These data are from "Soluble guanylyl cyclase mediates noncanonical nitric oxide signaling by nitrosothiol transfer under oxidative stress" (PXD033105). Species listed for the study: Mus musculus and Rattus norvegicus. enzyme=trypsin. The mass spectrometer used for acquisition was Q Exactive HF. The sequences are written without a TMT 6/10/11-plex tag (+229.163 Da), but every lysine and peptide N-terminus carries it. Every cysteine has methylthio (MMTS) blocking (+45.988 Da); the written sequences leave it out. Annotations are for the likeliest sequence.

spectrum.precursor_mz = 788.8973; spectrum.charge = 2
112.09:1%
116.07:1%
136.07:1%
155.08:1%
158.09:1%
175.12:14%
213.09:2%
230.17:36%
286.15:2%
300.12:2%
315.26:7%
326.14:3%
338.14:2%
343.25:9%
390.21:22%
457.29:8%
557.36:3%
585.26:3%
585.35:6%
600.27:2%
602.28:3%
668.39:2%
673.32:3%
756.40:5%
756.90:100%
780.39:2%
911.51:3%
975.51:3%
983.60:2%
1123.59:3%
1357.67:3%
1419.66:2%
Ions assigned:
y1 +R 175.12
y3 +SQ 390.21
y5 +PD 602.28
y6 +A 673.32
b1 +I 343.25
b2 +N 457.29
b3 +Q 585.35
b7 975.51
y1-NH3 158.09
y2-NH3 286.15
y5-NH3 585.26
b4-CH4SO 668.39
b7-CH4SO 911.51
b9-CH4SO 1123.59
a1 315.26
a3 557.36
p-CH4SO^2 756.90
p-NH3^2 780.39
PDS internal 300.12
imm(R-NH3) 112.09
tag ion 230.17
Sequences that fit:
  INQM[Oxidation]ATAPDSQR [firm]
Modified residues: oxidation on M4
Matched intensity: 90%
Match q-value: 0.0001
Residues whose order the peaks leave open: M4-T6, P8-D9, S10-Q11